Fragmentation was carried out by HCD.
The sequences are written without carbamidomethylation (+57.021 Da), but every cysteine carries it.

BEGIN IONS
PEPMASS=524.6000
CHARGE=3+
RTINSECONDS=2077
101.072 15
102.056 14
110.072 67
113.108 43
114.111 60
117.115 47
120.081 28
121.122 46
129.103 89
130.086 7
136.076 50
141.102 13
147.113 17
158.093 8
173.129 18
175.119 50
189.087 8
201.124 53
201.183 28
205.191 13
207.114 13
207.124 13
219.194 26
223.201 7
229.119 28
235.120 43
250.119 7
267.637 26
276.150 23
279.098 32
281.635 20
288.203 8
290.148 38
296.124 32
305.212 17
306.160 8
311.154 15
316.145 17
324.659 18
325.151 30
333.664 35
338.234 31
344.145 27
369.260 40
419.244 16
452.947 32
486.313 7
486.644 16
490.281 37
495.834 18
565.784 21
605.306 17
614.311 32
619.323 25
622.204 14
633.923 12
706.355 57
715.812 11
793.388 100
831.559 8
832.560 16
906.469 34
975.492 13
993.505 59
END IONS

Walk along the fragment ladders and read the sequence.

Charge 3+ and m/z 524.6000 put the neutral mass of the precursor at 1570.778 Da.

We read the y series from the C-terminus, starting from water plus a proton (19.018):
y1 175.119: +156.101 = R
y2 306.160: +131.041 = M
y3 419.244: +113.084 = L/I
y4 490.281: +71.037 = A
y5 619.323: +129.042 = E
y6 706.355: +87.032 = S
y7 793.388: +87.033 = S
y8 906.469: +113.081 = L/I
y9 993.505: +87.036 = S
Step from the final y ion to the whole peptide (MH+): 578.28 = a stretch of undetermined residues

Reading, N- to C-terminus: [gap 578.28]SLSSEALMR (unresolved stretches are given as masses). Any L could be I.

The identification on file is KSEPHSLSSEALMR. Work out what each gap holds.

KSEPH accounts for the 578.28 gap (calc. 578.281).
Calculated mass 1570.777 Da; observed 1570.778 Da.

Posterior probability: 0.99
Interpreted peaks:
| m/z | ion |
|---|---|
| 175.119 | y1 |
| 306.160 | y2 |
| 419.244 | y3 |
| 490.281 | y4 |
| 619.323 | y5 |
| 706.355 | y6 |
| 793.388 | y7 |
| 906.469 | y8 |
| 993.505 | y9 |
| 565.784 | y10++ |
| 614.311 | y11++ |
| 290.148 | b5++ |
| 333.664 | b6++ |
| 158.093 | y1-NH3 |
| 975.492 | y9-H2O |
| 605.306 | y11-H2O++ |
| 281.635 | b5-NH3++ |
| 324.659 | b6-H2O++ |
| 325.151 | b6-NH3++ |
| 102.056 | E immonium |
| 110.072 | H immonium |